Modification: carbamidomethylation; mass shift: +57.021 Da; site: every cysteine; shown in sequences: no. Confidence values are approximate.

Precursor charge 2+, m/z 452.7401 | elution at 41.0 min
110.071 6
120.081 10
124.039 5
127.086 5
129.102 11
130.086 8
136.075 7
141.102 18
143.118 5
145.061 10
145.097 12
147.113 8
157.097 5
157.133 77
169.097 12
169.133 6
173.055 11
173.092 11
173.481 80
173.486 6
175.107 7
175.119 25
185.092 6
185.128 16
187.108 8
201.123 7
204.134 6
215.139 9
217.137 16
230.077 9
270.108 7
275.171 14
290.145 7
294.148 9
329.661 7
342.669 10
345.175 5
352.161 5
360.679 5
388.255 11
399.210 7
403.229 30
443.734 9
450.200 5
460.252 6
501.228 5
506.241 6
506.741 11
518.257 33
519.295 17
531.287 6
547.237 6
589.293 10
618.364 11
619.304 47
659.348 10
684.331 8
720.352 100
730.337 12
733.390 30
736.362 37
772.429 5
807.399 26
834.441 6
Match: ALTTDIDR (prob. 99%)
Formula: C37H65N11O15 | Calculated mass: 903.4662 Da | Error: -0.6 ppm | Bond coverage: 6 of 7 | From protein: Zinc finger PHD-type domain-containing protein (CHLRE_10g441050v5, A0A2K3DAH9) | Residues: 22-29 | Precursor neutral mass: 903.466 Da
Identified fragments: 175.119 = y1; 290.145 = y2; 403.229 = y3; 518.257 = y4; 619.304 = y5; 720.352 = y6; 360.679 = y6^2; 185.128 = b2; 501.228 = y4-17; 157.133 = a2; 443.734 = precursor-18^2
Further peaks fit a co-eluting peptide: ATDVMIAGK [z=2] - 147.113 = y1; 173.092 = b2; 204.134 = y2; 275.171 = y3; 388.255 = y4; 519.295 = y5; 618.364 = y6; 733.390 = y7; 834.441 = y8

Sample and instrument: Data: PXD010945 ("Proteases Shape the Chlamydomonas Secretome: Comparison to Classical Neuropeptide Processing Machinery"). The origin of the sample is Chlamydomonas reinhardtii. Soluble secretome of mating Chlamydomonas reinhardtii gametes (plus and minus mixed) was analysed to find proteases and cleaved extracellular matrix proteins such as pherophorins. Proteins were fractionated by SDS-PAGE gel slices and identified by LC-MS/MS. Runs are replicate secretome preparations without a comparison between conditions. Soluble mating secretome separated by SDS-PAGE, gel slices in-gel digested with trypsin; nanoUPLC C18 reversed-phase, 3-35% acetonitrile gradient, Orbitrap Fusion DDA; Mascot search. Experimental condition: material: soluble secretome of mating gametes; extract: SDS-PAGE gel slice, tryptic digest. Protease for the digest: trypsin. Peptides were fragmented with HCD and the spectra were recorded on Orbitrap Fusion.